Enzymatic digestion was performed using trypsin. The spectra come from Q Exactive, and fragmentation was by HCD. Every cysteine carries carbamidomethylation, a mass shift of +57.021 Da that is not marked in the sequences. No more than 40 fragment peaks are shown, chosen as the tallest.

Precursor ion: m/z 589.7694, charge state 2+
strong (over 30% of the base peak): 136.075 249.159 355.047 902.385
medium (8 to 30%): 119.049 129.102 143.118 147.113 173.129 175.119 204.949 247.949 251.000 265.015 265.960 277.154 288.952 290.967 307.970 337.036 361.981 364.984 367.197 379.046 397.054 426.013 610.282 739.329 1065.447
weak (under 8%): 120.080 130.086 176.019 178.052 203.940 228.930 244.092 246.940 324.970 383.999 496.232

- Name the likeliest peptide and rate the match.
  1. LYYENEGYK (99%)

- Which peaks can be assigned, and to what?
  129.102: y1-18
130.086: y1-17
136.075: Y immonium
147.113: y1
244.092: int EN
249.159: a2
277.154: b2
367.197: y3
610.282: y5
739.329: y6
902.385: y7
1065.447: y8

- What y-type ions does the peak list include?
  y1, y3, y5, y6, y7 and y8.

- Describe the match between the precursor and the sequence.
  The expected m/z is 589.7719, making the error -4.2 ppm.

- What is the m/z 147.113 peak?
  The ion observed at m/z 147.113 is y1. It represents the last residue (K), charge 1+.